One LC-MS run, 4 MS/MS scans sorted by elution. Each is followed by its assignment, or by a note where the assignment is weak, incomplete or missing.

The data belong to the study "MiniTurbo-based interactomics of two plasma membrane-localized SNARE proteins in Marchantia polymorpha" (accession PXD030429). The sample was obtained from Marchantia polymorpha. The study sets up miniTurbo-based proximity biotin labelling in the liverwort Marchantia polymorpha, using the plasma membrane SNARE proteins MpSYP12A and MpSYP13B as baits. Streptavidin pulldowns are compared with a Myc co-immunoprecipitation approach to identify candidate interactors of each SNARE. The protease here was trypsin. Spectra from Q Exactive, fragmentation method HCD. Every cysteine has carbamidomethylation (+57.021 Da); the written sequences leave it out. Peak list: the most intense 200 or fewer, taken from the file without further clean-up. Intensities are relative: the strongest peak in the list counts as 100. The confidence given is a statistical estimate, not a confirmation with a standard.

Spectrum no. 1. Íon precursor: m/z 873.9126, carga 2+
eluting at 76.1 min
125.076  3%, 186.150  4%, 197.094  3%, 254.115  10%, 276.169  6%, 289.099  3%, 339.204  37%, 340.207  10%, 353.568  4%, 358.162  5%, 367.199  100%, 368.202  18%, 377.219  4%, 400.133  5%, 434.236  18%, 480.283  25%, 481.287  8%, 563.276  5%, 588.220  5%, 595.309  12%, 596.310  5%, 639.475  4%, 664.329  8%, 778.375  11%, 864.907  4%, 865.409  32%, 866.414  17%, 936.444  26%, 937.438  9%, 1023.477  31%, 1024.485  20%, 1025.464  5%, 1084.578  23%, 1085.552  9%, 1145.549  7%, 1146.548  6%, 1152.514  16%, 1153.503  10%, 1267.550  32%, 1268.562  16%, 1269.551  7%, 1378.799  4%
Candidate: VN(-nh3)GLLDESASNTEGTTR (prob. 0.75)
Fragment assignments: b2 = 197.094; b3 = 254.115; y2 = 276.169; a4 = 339.204; a4 isotope = 340.207; int(LDE) = 358.162; b4 = 367.199; b4 isotope = 368.202; y3 = 377.219; y4 = 434.236; b5 = 480.283; b5 isotope = 481.287; y5 = 563.276; b6 = 595.309; b6 isotope = 596.310; y6 = 664.329; y7 = 778.375; parent-H2O(2+) = 864.907; y8 = 865.409; y8 isotope = 866.414; y9 = 936.444; y10 = 1023.477; y10 isotope = 1024.485; y11 = 1152.514; y12 = 1267.550; y12 isotope = 1268.562

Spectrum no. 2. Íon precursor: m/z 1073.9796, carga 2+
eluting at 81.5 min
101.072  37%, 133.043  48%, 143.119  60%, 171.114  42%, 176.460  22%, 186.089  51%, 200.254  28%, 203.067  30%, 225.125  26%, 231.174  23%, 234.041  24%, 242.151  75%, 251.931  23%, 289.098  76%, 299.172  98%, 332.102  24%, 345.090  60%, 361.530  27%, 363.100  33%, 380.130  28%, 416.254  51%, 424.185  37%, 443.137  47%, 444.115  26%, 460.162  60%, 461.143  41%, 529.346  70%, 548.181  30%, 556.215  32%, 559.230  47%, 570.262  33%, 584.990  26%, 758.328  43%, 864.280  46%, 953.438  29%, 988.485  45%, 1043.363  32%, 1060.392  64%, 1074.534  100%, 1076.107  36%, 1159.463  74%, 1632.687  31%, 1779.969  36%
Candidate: DSCQGDSGGPVVCNGQLQGIV (prob. 0.90)
Formula: C85H139N27O34S2
Calculated monoisotopic mass: 2145.9419 Da
Share of listed intensity explained: 44%
Bonds covered: 9 of 20
Fragment assignments: immonium Q = 101.072; immonium C(cam) = 133.043; b2 = 203.067; y2 = 231.174; int(GQL) = 299.172; int(CNG) = 332.102; b3-H2O = 345.090; b3 = 363.100; y4 = 416.254; int(CNGQ) = 460.162; y5 = 529.346; b5 = 548.181; b9 = 864.280; y9 = 988.485; b11-NH3 = 1043.363; b11 = 1060.392; b12 = 1159.463

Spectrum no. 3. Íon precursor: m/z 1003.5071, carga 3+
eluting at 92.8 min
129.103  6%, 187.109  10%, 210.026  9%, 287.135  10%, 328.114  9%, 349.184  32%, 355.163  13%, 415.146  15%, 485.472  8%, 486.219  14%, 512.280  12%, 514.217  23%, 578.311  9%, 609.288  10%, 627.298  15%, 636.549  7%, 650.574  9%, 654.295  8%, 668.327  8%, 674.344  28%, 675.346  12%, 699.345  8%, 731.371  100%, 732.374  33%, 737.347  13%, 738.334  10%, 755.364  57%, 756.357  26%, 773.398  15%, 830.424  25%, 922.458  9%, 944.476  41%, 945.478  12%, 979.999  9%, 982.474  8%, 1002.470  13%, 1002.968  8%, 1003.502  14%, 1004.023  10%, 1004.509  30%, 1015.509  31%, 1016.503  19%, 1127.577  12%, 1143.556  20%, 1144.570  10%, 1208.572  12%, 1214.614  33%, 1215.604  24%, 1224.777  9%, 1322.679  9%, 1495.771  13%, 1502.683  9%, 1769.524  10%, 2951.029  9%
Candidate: SPDDVLQPEQVIGQTSVAQANVGPEVSSR as its M+1 isotope (prob. 0.85)
Formula: C126H207N37O48
Calculated monoisotopic mass: 3006.4894 Da
Share of listed intensity explained: 64%
Bonds covered: 13 of 28
Fragment assignments: int(SV) = 187.109; int(GQT) = 287.135; int(PDD) = 328.114; y3 = 349.184; int(QPE) = 355.163; b4 = 415.146; a5 = 486.219; b5 = 514.217; b6-H2O = 609.288; b6 = 627.298; int(PDDVLQ) = 668.327; y6 = 674.344; y6 isotope = 675.346; y7 = 731.371; y7 isotope = 732.374; b7-H2O = 737.347; b7-NH3 = 738.334; b7 = 755.364; y8 = 830.424; y9 = 944.476; y9 isotope = 945.478; y10 = 1015.509; y11 = 1143.556; y11 isotope = 1144.570; b11 = 1208.572; y12 = 1214.614

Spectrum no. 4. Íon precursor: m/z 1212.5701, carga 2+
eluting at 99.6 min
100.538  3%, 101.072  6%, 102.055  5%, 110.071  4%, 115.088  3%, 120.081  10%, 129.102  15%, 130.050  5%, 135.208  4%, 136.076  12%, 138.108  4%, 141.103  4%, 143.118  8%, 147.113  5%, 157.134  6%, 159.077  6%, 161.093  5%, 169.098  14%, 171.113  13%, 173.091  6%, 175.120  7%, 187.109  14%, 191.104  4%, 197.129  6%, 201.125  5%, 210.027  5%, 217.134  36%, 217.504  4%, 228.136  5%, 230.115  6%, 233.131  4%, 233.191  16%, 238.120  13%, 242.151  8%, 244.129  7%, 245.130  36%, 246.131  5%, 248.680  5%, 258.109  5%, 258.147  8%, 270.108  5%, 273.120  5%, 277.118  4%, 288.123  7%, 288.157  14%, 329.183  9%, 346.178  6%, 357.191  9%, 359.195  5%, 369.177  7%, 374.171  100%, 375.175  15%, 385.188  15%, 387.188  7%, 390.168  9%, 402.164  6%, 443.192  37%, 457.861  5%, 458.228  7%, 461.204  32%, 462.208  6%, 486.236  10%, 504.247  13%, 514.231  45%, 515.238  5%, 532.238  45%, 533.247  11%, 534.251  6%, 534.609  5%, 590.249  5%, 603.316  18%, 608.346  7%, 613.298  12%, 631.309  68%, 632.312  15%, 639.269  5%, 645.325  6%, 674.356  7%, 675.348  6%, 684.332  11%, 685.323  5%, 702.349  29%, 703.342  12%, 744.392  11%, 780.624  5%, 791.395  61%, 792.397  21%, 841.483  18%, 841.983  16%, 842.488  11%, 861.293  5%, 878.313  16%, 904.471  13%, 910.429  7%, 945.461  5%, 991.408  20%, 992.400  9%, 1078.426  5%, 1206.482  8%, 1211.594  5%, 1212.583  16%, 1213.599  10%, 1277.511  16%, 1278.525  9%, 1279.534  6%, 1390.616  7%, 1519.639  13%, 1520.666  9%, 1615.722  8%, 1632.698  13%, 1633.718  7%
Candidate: SGQEAEM(ox)ELSQALEIPFESAVAA as its M+1 isotope (prob. 0.99)
Formula: C103H163N25O40S
Calculated monoisotopic mass: 2422.1210 Da
Share of listed intensity explained: 19%
Bonds covered: 11 of 22
Fragment assignments: immonium Q = 101.072; immonium E = 102.055; immonium F = 120.081; y2 = 161.093; y3-H2O = 242.151; b3 = 273.120; b4 = 402.164; y8 = 791.395; y8 isotope = 792.397; b8-NH3 = 861.293; b8 = 878.313; y9 = 904.471; b9 = 991.408; b10 = 1078.426; b11 = 1206.482; b12 = 1277.511; b12 isotope = 1278.525; b12 2nd isotope = 1279.534; b13 = 1390.616; b14 = 1519.639; b15-NH3 = 1615.722